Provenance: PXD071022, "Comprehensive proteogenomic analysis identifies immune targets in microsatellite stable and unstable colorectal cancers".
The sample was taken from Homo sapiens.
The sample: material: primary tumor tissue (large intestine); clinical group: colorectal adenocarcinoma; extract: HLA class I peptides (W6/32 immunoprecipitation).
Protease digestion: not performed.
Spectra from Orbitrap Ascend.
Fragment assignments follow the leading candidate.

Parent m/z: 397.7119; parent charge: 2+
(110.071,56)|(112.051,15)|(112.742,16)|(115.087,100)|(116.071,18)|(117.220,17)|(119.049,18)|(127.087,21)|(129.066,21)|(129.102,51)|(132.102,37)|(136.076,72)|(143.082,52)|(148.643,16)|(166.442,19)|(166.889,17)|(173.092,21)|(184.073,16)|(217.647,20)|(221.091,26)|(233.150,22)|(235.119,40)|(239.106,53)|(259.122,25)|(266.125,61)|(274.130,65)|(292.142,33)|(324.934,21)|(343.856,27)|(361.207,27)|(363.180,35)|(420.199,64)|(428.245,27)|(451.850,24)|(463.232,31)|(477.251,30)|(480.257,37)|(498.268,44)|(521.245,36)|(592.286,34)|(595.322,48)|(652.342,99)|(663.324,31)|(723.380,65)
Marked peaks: 132.102 = y1 +L, 233.150 = y2 +T, 361.207 = y3 +Q, 498.268 = y4 +H, 595.322 = y5 +P, 652.342 = y6 +G, 723.380 = y7 +A, 143.082 = b2 +AA, 663.324 = b7, 480.257 = y4-H2O, 115.087 = a2, 292.142 = int GPH, 363.180 = int PHQ, 420.199 = int GPHQ, 110.071 = imm. H
Matches:
1. AAGPHQTL [near certain]
Chemical formula: C34H55N11O11 | Intensity explained: 47% | From protein: Zinc finger and SCAN domain-containing protein 18 (ZSCAN18, Q8TBC5) | Protein's organism: Homo sapiens | Measured neutral mass: 793.409 Da | Order not fixed by the main ion series: none